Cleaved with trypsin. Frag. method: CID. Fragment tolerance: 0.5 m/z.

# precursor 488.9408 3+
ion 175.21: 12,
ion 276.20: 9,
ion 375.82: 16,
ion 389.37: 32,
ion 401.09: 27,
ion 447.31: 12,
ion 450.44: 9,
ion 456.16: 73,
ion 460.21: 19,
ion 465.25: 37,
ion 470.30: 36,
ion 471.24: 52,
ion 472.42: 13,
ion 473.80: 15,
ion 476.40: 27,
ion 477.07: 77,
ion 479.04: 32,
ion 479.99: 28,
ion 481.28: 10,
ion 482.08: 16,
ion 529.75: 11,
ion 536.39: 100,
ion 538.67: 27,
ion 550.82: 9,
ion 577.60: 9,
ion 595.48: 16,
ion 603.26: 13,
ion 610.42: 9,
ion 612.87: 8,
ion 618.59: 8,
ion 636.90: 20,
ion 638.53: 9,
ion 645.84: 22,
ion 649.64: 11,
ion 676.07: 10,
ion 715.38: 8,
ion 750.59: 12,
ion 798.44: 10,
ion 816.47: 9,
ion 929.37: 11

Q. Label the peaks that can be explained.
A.
175.21 → y1 or b2
276.20 → y2
375.82 → y6 2+
389.37 → y3
465.25 → b10 2+
473.80 → y8 2+
536.39 → y4
595.48 → b12 2+
610.42 → y11 2+
645.84 → y12 2+ or b13 2+
649.64 → y5
715.38 → b8
750.59 → y6
816.47 → b9

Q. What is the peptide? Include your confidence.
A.
  SSATTAPVTIFITR (high)

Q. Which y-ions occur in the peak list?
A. y2, y3, y4, y5, y6, y8 and y11.

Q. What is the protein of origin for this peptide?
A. Protocadherin Fat 4 (CGI_10011029, K1QB61), residues 719 to 732 (other genes whose proteins hold it: 4).

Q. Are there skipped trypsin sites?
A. Missed cleavages: none.

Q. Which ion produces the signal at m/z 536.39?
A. The signal at m/z 536.39 is annotated y4: the last 4 residues (FITR), charge 1+.